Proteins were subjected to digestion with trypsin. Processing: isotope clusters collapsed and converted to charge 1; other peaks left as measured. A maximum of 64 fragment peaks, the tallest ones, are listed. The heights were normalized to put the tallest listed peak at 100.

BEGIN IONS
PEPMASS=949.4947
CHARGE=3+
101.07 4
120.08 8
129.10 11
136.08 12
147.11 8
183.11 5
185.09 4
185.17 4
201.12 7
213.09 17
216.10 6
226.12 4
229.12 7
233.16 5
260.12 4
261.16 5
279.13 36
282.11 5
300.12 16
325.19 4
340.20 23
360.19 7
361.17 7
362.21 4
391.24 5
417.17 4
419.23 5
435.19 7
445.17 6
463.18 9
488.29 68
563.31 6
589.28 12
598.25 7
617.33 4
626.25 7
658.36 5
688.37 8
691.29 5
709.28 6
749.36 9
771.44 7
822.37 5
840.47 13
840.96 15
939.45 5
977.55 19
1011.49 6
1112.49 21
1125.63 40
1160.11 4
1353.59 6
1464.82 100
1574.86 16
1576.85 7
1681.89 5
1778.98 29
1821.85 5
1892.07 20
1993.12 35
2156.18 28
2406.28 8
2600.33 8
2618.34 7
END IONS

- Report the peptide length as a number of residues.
  Residue count: 26.

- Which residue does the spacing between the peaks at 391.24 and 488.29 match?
  Observed 97.05, residue mass 97.05, matched to proline (P).

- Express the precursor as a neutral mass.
  Take the m/z, subtract 1.00728, multiply what remains by 3, and you get 2845.462 Da.

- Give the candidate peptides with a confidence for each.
  LDPDSYYTLVSQPGGKPQLVAEPPFK (0.99)

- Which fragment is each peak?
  {"y14+": 1464.82, "y4+": 488.29, "y10+": 1125.63, "y19+": 1993.12, "y17+": 1778.98, "y20+": 2156.18, "int(PGGK)": 340.20, "y18+": 1892.07, "int(DP)": 213.09, "int(PDS)": 300.12, "y15-H2O+": 1574.86, "imm. Y": 136.08, "y1-H2O+": 129.10, "int(PDSY)": 463.18, "imm. F": 120.08, "y24-H2O+": 2600.33, "y22+": 2406.28, "y6+": 688.37, "y1+": 147.11, "a2+": 201.12, "int(PDSYY)": 626.25, "y24+": 2618.34, "b2+": 229.12, "int(SQ)": 216.10, "int(PDS-H2O)": 282.11, "y3+": 391.24, "b6+": 691.29, "int(DP-CO)": 185.09, "int(QP)": 226.12, "imm. Q": 101.07, "y5+": 617.33}

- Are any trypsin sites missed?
  Count: 0.